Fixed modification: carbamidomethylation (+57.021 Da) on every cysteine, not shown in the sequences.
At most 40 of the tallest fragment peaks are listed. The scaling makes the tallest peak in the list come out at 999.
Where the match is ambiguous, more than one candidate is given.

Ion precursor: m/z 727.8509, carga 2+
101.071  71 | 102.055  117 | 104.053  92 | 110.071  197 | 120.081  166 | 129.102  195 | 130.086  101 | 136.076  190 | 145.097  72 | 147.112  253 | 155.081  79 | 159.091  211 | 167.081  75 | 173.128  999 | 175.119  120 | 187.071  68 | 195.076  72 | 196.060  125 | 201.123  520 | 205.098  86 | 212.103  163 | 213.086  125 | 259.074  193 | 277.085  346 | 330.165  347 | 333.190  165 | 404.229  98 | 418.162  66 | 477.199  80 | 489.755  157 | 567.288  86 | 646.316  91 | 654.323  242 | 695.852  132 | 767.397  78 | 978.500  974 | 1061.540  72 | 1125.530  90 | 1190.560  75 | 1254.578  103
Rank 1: SIEM(+15.99)PNISYAWK
P(correct): 0.99
Monoisotopic mass: 1453.6912 Da; Mass error: -2.7 ppm; Backbone bonds with an ion: 9 of 11; Species: Homo sapiens; Precursor neutral mass: 1453.687 Da; Order taken from the database: S1-I2, P5-N6
Ions assigned: 102.055 [imm E]; 104.053 [imm M]; 129.102 [y(1)-H2O]; 130.086 [y(1)-NH3]; 136.076 [imm Y]; 147.112 [y(1)]; 159.091 [imm W]; 173.128 [a(2)]; 201.123 [b(2)]; 212.103 [int PN]; 259.074 [int EM(+15.99)-H2O]; 277.085 [int EM(+15.99)]; 330.165 [b(3)]; 333.190 [y(2)]; 404.229 [y(3)]; 477.199 [b(4)]; 489.755 [y(8)++]; 567.288 [y(4)]; 646.316 [int PNISYA]; 654.323 [y(5)]; 695.852 [precursor-CH4SO++]; 767.397 [y(6)]; 978.500 [y(8)]; 1061.540 [y(9)-CH4SO]; 1125.530 [y(9)]; 1254.578 [y(10)]

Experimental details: The sample under study is from Homo sapiens. Sample conditions: material: cultured cells; medium: RPMI 1640 with 10% fetal calf serum. Fragmentation method: HCD.